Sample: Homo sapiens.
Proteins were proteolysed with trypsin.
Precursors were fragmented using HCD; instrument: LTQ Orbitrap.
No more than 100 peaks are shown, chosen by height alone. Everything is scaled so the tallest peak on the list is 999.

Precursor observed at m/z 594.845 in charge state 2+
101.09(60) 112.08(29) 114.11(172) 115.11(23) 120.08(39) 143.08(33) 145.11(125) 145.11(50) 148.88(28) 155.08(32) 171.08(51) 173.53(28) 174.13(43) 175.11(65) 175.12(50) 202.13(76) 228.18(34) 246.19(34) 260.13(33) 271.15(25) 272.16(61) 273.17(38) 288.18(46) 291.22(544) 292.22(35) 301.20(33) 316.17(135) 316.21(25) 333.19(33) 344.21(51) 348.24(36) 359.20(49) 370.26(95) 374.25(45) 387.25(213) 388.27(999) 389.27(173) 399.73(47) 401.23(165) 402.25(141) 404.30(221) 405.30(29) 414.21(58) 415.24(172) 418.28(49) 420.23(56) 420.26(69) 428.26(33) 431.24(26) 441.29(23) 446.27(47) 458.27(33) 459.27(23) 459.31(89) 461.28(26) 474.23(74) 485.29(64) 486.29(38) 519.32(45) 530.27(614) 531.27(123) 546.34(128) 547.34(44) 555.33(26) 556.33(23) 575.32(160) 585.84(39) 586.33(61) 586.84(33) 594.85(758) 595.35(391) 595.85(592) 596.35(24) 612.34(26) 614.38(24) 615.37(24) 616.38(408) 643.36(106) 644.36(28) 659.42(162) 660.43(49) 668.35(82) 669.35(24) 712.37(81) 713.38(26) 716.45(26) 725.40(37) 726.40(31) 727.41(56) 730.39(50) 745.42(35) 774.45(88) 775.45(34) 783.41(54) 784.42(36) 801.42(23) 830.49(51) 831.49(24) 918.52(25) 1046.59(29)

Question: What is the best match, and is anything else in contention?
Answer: [+144.1021]-GNVDISAPK[+144.1021] (0.99)

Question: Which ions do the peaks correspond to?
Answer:
* 114.11 = tag reporter
* 115.11 = tag reporter
* 174.13 = a1
* 202.13 = b1
* 272.16 = internal ISA
* 288.18 = a2
* 291.22 = y1
* 292.22 = y1 iso1
* 316.17 = b2
* 370.26 = y2-H2O
* 387.25 = a3
* 388.27 = y2
* 389.27 = y2 iso1
* 415.24 = b3
* 441.29 = y3-H2O
* 459.31 = y3
* 530.27 = b4
* 531.27 = b4 iso1
* 546.34 = y4
* 585.84 = precursor-H2O^2
* 586.33 = precursor-NH3^2
* 586.84 = precursor-NH3^2 iso1
* 594.85 = precursor^2
* 595.35 = precursor^2 iso1
* 643.36 = b5
* 644.36 = b5 iso1
* 659.42 = y5
* 660.43 = y5 iso1
* 712.37 = b6-H2O
* 713.38 = b6-H2O iso1
* 730.39 = b6
* 774.45 = y6
* 775.45 = y6 iso1
* 783.41 = b7-H2O
* 784.42 = b7-H2O iso1
* 801.42 = b7

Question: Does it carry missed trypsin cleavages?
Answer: Count: 0.

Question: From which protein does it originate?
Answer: Neuroblast differentiation-associated protein AHNAK (AHNAK, Q09666), residues 1083 to 1091.

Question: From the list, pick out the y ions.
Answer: y1, y2, y3, y4, y5 and y6.

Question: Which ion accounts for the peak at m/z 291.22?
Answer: What appears at m/z 291.22 is y1, namely the last residue (K), charge 1+.